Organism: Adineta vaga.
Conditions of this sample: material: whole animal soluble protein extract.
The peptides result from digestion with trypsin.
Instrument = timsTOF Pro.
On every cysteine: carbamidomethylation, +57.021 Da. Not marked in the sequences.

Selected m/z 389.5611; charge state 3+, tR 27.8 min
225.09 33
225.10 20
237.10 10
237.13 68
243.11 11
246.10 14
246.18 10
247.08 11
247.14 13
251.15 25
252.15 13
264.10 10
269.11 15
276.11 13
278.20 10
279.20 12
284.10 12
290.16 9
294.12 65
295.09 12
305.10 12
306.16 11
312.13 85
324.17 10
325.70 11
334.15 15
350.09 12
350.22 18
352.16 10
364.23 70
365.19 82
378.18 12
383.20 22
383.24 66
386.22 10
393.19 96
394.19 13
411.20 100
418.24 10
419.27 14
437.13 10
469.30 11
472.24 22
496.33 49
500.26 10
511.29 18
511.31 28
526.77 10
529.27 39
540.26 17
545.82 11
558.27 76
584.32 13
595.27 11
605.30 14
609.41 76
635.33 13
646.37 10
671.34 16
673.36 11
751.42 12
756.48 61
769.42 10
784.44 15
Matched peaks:
- b2, 225.10
- internal HV, 237.13
- y2, 246.18
- internal VF, 247.14
- internal IH, 251.15
- b3-H2O, 294.12
- internal HSV-H2O, 306.16
- b3, 312.13
- internal HSV, 324.17
- internal IHV, 350.22
- a4, 383.20
- y3, 383.24
- b4-H2O, 393.19
- b4, 411.20
- y4, 496.33
- internal FLIH, 511.31
- b5-H2O, 540.26
- b5, 558.27
- y5, 609.41
- b6, 671.34
- y6, 756.48
- b7, 784.44
First choice: SHSVFLIHVK [0.99]
Modified residues: none; Precursor error: +0.6 ppm; Intensity explained: 58%; Cleavages seen: 7 of 9; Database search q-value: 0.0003; Precursor neutral mass: 1165.661 Da; Residues the ladder does not order: S1-H2, V9-K10